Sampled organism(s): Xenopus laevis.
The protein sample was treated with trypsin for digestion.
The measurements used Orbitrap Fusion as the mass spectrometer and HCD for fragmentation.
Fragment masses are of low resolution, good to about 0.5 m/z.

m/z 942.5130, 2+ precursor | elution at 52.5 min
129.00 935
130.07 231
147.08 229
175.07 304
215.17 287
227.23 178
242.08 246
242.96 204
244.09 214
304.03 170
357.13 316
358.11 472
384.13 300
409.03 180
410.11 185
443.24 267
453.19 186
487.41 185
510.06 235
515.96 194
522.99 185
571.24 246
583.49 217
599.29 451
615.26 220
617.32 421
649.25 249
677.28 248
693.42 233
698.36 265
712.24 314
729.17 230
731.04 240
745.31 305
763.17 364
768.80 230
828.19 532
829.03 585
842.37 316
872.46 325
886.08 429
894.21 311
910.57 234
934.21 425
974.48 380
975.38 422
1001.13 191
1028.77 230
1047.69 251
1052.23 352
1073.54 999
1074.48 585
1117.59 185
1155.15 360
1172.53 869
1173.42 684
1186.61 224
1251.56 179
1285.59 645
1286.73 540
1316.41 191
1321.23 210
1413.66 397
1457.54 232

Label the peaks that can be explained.
y1 +R	175.07
y5	617.32
y6 +K	745.31
y8 +ND	974.48
y9 +V	1073.54
y10 +V	1172.53
y11 +L	1285.59
y12 +Q	1413.66
y15^2 +EDL	886.08
b3 +IED	358.11
b5 +LQ	599.29
b6 +L	712.24
b8 +VV	910.57
y3-H2O	384.13
y7-H2O	842.37
y12-H2O^2	698.36
b4-H2O	453.19
a2	215.17
a4	443.24
a5	571.24
y9 13C	1074.48
y10 13C	1173.42
y11 13C	1286.73

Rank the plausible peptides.
IEDLQLVVNDKSQNLR
How sure: near certain

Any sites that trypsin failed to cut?
1, located after K11.